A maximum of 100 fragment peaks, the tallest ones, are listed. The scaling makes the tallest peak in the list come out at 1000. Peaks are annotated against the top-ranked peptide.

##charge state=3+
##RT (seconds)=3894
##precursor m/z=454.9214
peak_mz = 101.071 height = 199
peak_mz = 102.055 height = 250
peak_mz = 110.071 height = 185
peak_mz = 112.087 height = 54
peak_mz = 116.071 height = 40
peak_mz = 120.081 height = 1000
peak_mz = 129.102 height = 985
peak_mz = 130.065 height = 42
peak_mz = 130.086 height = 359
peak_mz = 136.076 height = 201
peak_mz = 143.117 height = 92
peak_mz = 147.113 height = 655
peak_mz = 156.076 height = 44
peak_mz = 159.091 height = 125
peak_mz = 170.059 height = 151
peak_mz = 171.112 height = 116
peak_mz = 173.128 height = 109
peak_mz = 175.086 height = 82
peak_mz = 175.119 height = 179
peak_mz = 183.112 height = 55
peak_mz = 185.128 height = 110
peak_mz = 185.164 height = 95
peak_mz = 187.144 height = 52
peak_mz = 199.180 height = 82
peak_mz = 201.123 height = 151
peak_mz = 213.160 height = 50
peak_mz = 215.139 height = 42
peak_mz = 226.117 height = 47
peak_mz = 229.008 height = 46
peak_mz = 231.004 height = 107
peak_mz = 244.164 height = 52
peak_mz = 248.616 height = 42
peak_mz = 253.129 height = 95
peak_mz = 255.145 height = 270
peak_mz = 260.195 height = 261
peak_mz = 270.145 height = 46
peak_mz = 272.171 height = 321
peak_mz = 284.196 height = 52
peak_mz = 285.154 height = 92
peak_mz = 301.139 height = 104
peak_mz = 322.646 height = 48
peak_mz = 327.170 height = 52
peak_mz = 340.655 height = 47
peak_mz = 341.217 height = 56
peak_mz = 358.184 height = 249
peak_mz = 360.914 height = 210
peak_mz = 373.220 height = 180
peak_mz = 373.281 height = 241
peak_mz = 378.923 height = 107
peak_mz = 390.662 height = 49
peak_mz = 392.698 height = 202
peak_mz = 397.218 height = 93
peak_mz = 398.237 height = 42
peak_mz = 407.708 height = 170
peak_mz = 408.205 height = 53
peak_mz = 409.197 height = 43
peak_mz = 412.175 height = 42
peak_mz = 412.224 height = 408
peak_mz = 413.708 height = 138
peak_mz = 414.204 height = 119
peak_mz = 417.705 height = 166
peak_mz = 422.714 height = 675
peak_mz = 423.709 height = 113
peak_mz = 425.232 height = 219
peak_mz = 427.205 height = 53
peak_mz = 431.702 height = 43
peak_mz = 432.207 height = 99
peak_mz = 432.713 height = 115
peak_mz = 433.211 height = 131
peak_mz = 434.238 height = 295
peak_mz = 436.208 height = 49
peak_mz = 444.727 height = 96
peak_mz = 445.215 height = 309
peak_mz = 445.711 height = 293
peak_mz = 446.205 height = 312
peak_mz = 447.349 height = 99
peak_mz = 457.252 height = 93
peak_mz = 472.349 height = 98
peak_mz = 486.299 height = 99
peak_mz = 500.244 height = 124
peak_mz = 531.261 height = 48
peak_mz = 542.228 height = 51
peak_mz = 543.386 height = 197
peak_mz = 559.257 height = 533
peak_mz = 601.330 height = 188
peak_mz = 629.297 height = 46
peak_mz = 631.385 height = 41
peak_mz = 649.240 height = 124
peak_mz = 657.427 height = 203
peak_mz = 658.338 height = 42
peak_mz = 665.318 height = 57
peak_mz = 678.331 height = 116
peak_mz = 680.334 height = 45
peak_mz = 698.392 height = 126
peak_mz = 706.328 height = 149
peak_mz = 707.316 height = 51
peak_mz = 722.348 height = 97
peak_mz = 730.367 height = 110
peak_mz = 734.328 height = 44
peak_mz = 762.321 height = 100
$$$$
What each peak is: {"y1 +K": 147.113, "y2 +L": 260.195, "y3 +I": 373.281, "y3 2+": 187.144, "y4 +V": 472.349, "y5 +A": 543.386, "y6 +N": 657.427, "b3 +RSN": 358.184, "b4 +S": 445.215, "b5 +N": 559.257, "b6 +F": 706.328, "b8 2+ +NA": 446.205, "y1-H2O": 129.102, "y1-NH3": 130.086, "b4-H2O": 427.205, "b5-NH3": 542.228, "a5": 531.261, "a6": 678.331, "int(AVI)": 284.196, "int(NAV)": 285.154, "int(NAVI)": 398.237, "immonium R-NH3": 112.087, "immonium F": 120.081}
Leading candidate: RSNSNFNAVILK (confidence 99%)
Mods: none
Mass error: +0.6 ppm
Bonds covered: 9 of 11
Measured neutral mass: 1361.742 Da

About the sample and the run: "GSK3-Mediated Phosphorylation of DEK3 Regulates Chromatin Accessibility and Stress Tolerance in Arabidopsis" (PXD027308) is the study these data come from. Sample organism: Arabidopsis thaliana. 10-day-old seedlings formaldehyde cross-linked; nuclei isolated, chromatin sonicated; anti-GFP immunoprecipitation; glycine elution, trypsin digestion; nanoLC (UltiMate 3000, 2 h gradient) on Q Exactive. Conditions of this sample: material: seedling nuclei; time: 10 days old; genotype: DEK3 T313A-GFP (phospho-null); treatment: GFP immunoprecipitation; extract: anti-GFP pull-down of cross-linked nuclear extract. The protein sample was treated with trypsin for digestion. Data were collected with HCD fragmentation on Q Exactive.